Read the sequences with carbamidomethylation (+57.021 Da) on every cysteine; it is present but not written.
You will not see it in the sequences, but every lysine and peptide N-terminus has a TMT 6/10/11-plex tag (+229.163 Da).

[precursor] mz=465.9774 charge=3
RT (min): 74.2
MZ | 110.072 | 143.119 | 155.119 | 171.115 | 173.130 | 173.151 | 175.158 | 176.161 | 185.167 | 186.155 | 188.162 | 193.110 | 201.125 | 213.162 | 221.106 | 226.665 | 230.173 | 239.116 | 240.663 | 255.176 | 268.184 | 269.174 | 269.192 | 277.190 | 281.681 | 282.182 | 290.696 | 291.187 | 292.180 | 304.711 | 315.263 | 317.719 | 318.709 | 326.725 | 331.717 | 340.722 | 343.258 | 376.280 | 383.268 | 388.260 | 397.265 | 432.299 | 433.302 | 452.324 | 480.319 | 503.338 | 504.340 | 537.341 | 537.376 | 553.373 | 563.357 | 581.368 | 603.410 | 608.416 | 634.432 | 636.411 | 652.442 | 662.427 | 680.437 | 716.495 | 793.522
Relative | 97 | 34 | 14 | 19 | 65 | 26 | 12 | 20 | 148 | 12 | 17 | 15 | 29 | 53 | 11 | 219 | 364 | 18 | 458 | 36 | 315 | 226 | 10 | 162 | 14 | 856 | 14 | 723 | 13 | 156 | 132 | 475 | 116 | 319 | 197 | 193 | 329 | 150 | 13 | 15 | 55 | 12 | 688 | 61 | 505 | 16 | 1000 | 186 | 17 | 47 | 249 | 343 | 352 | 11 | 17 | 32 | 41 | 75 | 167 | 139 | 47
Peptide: IHTVLVAGK (prob. 0.99)
Chemical formula: C59[13C]8H116N14[15N]2O15
Monoisotopic mass: 1394.9015 Da
Precursor mass error: +6.3 ppm
Explained intensity: 76%
Bonds covered: 8 of 8
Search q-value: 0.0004
From protein: Uncharacterized protein (Dhaf_3280, B8G2E8)
Position in protein: 314-322
Order not shown by the fragments: none
Labelled peaks:
mz,ion
376.28,y1 +K
433.30,y2 +G
504.34,y3 +A
603.41,y4 +V
716.50,y5 +L
343.26,b1 +I
480.32,b2 +H
240.66,b2²⁺
581.37,b3 +T
291.19,b3²⁺
680.44,b4 +V
340.72,b4²⁺
793.52,b5 +L
397.27,b5²⁺
563.36,b3-H2O
282.18,b3-H2O²⁺
662.43,b4-H2O
331.72,b4-H2O²⁺
388.26,b5-H2O²⁺
315.26,a1
452.32,a2
553.37,a3
652.44,a4
143.12,internal-VA-CO
171.12,internal-VA
173.13,internal-TV-CO
185.17,internal-VL-CO
201.13,internal-TV
213.16,internal-VL
221.11,internal-HT-H2O
239.12,internal-HT
383.27,internal-VLVA
110.07,Imm-H
230.17,intact tag

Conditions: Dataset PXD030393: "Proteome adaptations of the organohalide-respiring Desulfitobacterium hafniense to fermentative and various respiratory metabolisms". Origin (species): Desulfitobacterium hafniense DCB-2. Recorded for this sample: strain: DCB-2; material: cells; extract: OFF-Gel peptide fraction; fraction: 12. Digestion of the proteins employed trypsin. Acquisition details: instrument Orbitrap Fusion Lumos, fragmentation HCD.